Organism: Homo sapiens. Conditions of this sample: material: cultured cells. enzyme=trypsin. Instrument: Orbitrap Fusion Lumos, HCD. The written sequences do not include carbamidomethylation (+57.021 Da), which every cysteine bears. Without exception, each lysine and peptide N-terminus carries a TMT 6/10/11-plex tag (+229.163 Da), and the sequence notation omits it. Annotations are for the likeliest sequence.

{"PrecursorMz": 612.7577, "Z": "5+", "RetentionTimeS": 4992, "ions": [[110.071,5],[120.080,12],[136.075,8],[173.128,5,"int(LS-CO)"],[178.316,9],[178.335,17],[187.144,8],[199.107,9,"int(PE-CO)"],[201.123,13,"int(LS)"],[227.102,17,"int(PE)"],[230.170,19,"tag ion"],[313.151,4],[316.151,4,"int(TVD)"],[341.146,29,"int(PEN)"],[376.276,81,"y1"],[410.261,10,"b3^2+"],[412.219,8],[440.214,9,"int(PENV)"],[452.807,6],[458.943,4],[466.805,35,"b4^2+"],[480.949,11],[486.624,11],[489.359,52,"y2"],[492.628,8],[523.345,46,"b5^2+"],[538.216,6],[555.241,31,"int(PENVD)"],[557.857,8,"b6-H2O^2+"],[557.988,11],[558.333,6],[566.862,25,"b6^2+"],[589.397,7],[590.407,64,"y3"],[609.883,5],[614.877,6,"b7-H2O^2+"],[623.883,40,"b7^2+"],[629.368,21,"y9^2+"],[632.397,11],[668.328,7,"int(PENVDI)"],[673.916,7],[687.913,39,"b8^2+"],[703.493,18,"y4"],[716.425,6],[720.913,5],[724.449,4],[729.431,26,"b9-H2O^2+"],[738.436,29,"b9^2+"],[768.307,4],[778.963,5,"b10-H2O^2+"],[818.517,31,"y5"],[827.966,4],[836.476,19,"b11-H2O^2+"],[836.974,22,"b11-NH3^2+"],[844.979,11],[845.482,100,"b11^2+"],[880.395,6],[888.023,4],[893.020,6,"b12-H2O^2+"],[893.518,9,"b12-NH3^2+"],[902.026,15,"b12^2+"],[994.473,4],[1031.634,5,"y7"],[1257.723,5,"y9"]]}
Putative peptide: MKTILSNQTVDIPENVDITLK - confident, 99%
Chemical formula: C127[13C]12H238N29[15N]3O41S; Monoisotopic mass: 3058.7557 Da; Precursor mass error: -1.2 ppm; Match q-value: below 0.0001; Protein match: Large ribosomal subunit protein uL6 (RPL9, P32969); Organism: Homo sapiens; Neutral mass: 3058.752 Da; Stretches of unproven order: M1-T3, V10-D11, P13-E14, N15-V16